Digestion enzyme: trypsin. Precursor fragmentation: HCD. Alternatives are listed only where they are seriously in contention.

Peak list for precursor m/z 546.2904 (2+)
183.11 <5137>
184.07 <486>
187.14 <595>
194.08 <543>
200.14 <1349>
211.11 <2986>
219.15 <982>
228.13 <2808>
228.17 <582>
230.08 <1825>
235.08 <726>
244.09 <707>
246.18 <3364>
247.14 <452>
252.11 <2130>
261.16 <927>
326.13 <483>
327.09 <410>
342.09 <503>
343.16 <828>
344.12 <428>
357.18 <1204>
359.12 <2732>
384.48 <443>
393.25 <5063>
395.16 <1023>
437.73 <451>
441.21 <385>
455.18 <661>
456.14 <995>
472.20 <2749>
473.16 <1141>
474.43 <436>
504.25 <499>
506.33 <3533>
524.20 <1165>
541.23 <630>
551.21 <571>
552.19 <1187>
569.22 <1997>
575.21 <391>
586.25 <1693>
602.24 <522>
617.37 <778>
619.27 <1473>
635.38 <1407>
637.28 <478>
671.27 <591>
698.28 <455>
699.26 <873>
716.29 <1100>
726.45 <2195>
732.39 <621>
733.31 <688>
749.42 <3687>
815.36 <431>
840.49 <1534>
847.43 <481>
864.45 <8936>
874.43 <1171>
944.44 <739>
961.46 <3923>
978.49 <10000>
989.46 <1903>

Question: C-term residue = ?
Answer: That is lysine (K).

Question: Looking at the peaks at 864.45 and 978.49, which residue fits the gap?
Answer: The gap comes to 114.04. The residue that fits is asparagine (N), residue mass 114.04.

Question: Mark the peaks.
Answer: 200.14 = a2, 211.11 = b2-NH3, 219.15 = internal FV-CO, 228.13 = b2, 228.17 = y2-H2O, 230.08 = internal ND, 244.09 = internal NE, 246.18 = y2, 247.14 = internal FV, 261.16 = internal LF, 326.13 = b3-NH3, 343.16 = b3, 344.12 = internal NDN, 357.18 = internal NEL, 359.12 = internal DNE, 393.25 = y3, 472.20 = internal DNEL, 473.16 = internal NDNE, 504.25 = internal NELF, 506.33 = y4, 569.22 = b5-NH3, 586.25 = b5, 617.37 = y5-H2O, 635.38 = y5, 732.39 = y6-NH3, 749.42 = y6, 864.45 = y7, 961.46 = y8-NH3, 978.49 = y8

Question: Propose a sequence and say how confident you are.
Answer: LNDNELFVK
Conf.: 99%
Competing matches: none

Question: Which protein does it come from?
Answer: Large ribosomal subunit protein uL22 (rplV, Q8KAH7), residues 67 to 75.

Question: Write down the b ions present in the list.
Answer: b2, b3 and b5.

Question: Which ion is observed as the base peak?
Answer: m/z 978.49 is y8: the last 8 residues (NDNELFVK), charge 1+.